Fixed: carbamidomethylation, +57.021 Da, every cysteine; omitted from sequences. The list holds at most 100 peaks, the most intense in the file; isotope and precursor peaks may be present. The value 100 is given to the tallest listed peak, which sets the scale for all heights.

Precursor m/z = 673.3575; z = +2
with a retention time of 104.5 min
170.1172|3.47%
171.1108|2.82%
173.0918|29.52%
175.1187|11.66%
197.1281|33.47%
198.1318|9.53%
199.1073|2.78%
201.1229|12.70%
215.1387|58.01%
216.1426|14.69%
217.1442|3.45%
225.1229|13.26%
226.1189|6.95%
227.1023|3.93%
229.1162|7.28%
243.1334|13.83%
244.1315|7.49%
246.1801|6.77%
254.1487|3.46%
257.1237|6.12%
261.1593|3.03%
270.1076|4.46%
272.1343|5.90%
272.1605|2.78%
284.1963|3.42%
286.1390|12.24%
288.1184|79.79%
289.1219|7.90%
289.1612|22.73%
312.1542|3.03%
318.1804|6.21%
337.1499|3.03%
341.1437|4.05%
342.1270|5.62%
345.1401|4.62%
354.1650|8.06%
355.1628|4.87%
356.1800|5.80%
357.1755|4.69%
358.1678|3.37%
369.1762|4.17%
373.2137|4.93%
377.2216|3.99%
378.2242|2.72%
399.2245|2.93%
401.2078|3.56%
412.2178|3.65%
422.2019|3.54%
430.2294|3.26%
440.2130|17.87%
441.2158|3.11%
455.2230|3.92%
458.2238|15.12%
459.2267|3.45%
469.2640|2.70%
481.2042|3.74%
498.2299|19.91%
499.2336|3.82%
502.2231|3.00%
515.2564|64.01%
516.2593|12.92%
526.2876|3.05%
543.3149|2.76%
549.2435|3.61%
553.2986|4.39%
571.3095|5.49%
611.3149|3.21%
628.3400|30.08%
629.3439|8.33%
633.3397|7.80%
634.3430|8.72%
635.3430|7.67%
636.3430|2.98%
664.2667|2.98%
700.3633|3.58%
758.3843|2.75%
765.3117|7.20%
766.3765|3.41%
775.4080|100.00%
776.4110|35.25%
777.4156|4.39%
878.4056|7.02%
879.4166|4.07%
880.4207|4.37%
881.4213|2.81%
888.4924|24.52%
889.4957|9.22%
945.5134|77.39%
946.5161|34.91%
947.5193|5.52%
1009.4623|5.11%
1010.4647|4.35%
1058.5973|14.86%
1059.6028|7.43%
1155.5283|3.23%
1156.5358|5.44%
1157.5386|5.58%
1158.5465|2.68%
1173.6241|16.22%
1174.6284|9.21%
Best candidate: TADLGIFLPENR
Certainty: almost certain, 99%
Competing matches: none
Modifications: none
Formula: C60H96N16O19
Theoretical neutral mass: 1344.7038 Da
Mass error: -2.5 ppm
Share of listed intensity explained: 69%
Order taken from the database: T1-A2, P9-E10
Ion assignments: int(LG) = 171.1108, b2 = 173.0918, y1 = 175.1187, int(PE-CO) = 199.1073, int(DL-CO) = 201.1229, int(PE) = 227.1023, int(DL) = 229.1162, int(IF) = 261.1593, b3-H2O = 270.1076, y2-NH3 = 272.1343, int(LGI) = 284.1963, int(DLG) = 286.1390, b3 = 288.1184, b3 isotope = 289.1219, y2 = 289.1612, int(GIF) = 318.1804, int(PEN) = 341.1437, int(ADLG) = 357.1755, int(DLGI) = 399.2245, a5 = 430.2294, b5-H2O = 440.2130, b5-H2O isotope = 441.2158, b5 = 458.2238, b5 isotope = 459.2267, y4-NH3 = 498.2299, y4-NH3 isotope = 499.2336, y4 = 515.2564, y4 isotope = 516.2593, a6 = 543.3149, b6-H2O = 553.2986, b6 = 571.3095, y5-NH3 = 611.3149, y5 = 628.3400, y5 isotope = 629.3439, b7-H2O = 700.3633, y6-NH3 = 758.3843, y6 = 775.4080, y6 isotope = 776.4110, y6 2nd isotope = 777.4156, y7 = 888.4924, y7 isotope = 889.4957, y8 = 945.5134, y8 isotope = 946.5161, y8 2nd isotope = 947.5193, y9 = 1058.5973, y9 isotope = 1059.6028, y10 = 1173.6241, y10 isotope = 1174.6284

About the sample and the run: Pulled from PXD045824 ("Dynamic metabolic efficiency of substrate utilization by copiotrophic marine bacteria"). Species in the dataset: Alteromonas macleodii and Ruegeria pomeroyi DSS-3. Experimental condition: strain: DSS-3; material: cells; medium: acetate. Digest: trypsin. Instrument of acquisition: Orbitrap Fusion.